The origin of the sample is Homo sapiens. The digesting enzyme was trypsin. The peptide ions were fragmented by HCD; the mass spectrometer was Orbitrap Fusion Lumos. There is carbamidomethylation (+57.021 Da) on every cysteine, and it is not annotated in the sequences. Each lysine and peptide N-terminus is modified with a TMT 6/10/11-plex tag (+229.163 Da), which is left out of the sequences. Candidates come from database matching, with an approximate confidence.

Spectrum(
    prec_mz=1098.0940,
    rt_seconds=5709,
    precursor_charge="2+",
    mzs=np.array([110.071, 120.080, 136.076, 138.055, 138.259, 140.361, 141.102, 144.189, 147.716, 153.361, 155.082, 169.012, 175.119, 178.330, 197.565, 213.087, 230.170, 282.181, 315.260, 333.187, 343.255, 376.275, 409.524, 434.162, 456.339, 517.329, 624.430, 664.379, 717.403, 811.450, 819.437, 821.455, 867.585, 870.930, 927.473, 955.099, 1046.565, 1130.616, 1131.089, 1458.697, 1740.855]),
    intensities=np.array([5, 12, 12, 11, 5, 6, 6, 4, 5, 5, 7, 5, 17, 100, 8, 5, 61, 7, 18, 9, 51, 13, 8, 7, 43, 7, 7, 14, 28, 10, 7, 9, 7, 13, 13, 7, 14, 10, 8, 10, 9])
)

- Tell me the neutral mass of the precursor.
  Computed: 2194.173 Da. Method: (m/z − 1.00728) × 2.

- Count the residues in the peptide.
  Residue count: 17.

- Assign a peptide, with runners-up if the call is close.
  ILPALCHDITDWVVGTR
Est. probability: 0.99

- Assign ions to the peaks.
  175.119 (y1), 333.187 (y3), 717.403 (y6), 1046.565 (y9), 343.255 (b1), 456.339 (b2), 624.430 (b4), 315.260 (a1), 282.181 (int(LPA)), 110.071 (immonium H), 230.170 (intact tag)

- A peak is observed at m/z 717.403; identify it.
  The signal at m/z 717.403 corresponds to y6, namely the last 6 residues (WVVGTR), charge 1+.

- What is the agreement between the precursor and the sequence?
  Computed m/z 1098.0959, giving -1.7 ppm error.

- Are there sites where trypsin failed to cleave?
  It has none.

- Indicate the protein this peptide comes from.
  Dynein axonemal assembly factor 5 (DNAAF5, Q86Y56), residues 360 to 376.